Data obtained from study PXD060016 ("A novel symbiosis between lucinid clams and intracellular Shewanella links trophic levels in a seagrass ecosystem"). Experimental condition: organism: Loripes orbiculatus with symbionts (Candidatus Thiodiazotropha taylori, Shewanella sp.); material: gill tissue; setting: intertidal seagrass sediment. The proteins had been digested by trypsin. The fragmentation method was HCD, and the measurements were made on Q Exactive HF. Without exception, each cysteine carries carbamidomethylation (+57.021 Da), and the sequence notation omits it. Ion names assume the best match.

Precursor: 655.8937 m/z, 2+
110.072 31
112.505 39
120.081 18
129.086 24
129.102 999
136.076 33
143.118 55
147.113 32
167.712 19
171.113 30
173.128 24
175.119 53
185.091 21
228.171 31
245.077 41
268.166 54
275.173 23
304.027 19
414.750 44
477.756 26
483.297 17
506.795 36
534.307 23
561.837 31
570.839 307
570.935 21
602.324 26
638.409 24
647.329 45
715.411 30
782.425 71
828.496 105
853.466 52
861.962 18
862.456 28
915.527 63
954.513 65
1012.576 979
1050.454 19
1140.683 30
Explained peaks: 175.119 y1 | 828.496 y8 | 414.750 y8²⁺ | 915.527 y9 | 1012.576 y10 | 506.795 y10²⁺ | 1140.683 y11 | 570.839 y11²⁺ | 171.113 b2 | 483.297 b5 | 561.837 y11-H2O²⁺ | 143.118 a2 | 185.091 int. PS | 228.171 int. VK
Top hit: AVKPSPTLAVTAR, 0.90
PTMs: none
Molecular formula: C58H103N17O17
Error: +0.8 ppm
Explained intensity: 50%
Precursor neutral mass: 1309.773 Da
Order taken from the database: A1-V2, P6-A12